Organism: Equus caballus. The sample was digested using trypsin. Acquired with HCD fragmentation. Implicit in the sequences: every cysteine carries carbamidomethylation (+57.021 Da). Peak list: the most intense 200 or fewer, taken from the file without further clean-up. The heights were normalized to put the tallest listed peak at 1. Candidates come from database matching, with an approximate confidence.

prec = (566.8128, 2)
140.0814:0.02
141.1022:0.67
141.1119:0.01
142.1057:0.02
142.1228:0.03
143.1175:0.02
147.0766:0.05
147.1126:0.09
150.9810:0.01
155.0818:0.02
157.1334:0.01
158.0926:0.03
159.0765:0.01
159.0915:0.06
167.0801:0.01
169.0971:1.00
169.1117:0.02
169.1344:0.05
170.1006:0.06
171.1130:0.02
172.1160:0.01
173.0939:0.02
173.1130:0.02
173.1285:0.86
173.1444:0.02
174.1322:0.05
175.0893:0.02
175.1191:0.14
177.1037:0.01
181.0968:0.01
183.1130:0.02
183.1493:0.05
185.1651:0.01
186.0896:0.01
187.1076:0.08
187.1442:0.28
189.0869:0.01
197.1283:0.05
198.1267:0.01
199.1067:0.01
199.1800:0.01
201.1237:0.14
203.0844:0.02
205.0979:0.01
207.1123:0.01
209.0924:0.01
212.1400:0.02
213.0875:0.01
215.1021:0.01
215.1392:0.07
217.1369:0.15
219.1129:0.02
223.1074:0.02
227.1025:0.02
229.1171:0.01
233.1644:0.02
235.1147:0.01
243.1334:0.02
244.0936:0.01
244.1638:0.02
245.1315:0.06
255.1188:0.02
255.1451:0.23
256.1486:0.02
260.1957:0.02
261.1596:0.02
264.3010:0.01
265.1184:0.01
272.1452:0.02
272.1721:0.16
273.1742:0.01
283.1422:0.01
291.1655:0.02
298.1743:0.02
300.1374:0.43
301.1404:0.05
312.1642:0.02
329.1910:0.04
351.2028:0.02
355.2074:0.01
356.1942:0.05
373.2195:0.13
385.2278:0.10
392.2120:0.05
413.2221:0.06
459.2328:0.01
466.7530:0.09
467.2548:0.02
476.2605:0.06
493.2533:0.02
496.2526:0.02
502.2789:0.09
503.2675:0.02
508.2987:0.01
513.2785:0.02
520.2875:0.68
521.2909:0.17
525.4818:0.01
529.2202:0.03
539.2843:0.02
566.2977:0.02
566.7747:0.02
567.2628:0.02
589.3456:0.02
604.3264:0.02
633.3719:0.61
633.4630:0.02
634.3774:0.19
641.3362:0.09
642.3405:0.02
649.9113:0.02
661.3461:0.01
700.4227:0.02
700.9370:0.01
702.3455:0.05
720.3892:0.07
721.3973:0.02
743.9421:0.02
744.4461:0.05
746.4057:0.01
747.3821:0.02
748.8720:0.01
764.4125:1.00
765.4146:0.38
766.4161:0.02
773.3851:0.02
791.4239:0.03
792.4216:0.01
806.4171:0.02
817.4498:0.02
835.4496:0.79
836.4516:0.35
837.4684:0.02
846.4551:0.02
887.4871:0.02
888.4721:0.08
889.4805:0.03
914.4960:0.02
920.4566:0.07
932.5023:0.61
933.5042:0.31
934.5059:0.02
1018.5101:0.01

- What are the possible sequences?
  SLPAMIFTPR (high, 99%)

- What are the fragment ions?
  y6 at 764.4125 | int(PA) at 169.0971 | a2 at 173.1285 | y7 at 835.4496 | y4 at 520.2875 | int(PA-CO) at 141.1022 | y8 at 932.5023 | y5 at 633.3719 | int(PAM) at 300.1374 | y6 isotope at 765.4146 | y7 isotope at 836.4516 | y8 isotope at 933.5042 | y2-NH3 at 255.1451 | y5 isotope at 634.3774 | y4 isotope at 521.2909 | y2 at 272.1721 | int(MI-CO) at 217.1369 | y1 at 175.1191 | b2 at 201.1237 | y3 at 373.2195 | y8 2+ at 466.7530 | y4-H2O at 502.2789 | int(LPAM) at 413.2221 | int(PA) isotope at 170.1006 | int(MI) at 245.1315 | a2 isotope at 174.1322 | int(PAM) isotope at 301.1404 | y3-NH3 at 356.1942 | y1-NH3 at 158.0926 | int(PA-CO) isotope at 142.1057 | int(AM) at 203.0844 | int(AM-CO) at 175.0893 | y8-H2O at 914.4960 | y6 2nd isotope at 766.4161 | y2-NH3 isotope at 256.1486 | y8 2nd isotope at 934.5059 | int(IF-CO) at 233.1644 | b3 at 298.1743 | int(TP-CO) at 171.1130 | y8 2+ isotope at 467.2548 | b4-H2O at 351.2028 | b2-H2O at 183.1130 | y6-NH3 at 747.3821 | int(IF) at 261.1596 | y2 isotope at 273.1742 | y6-H2O at 746.4057 | y3-H2O at 355.2074 | int(TP-H2O) at 181.0968 | int(TP) at 199.1067
Another precursor seems to contribute: TIFAYFTGSK, 2+, precursor 567.79. Ions: y1 at 147.1126 | b2 at 215.1392 | y3 at 291.1655 | y4 at 392.2120 | y5 at 539.2843 | y6 at 702.3455 | y7 at 773.3851 | y8 at 920.4566